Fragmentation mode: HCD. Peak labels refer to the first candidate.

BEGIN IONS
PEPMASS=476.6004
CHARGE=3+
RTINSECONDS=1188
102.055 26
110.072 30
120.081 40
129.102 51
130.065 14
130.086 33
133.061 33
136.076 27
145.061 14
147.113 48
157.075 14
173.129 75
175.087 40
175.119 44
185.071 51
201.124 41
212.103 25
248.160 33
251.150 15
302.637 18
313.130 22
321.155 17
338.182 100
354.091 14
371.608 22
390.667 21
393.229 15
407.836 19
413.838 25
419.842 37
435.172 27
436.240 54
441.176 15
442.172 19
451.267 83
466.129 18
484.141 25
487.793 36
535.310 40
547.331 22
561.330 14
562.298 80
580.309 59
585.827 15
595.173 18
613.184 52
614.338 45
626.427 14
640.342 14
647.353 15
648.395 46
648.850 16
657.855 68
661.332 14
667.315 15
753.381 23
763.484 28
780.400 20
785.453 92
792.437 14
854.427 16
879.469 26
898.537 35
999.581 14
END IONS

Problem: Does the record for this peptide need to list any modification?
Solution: No modification to report.

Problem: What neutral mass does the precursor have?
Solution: Result 1426.779 Da; calc: (m/z − 1.00728) × 3.

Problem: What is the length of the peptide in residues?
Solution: 14 residues in total.

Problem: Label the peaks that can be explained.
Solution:
y1 +K	147.113
y2 +T	248.160
y4 +ST	436.240
y5 +V	535.310
y6 +L	648.395
y7 +H	785.453
y7++	393.229
y8 +L	898.537
y9 +T	999.581
y11++ +GN	585.827
y12++ +G	614.338
y13++ +S	657.855
b2 +LS	201.124
b8	780.400
y1-H2O	129.102
y1-NH3	130.086
y13-H2O++	648.850
a2	173.129
Imm-H	110.072

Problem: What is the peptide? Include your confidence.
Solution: LSGGNTLHLVSTTK (firm, 99%)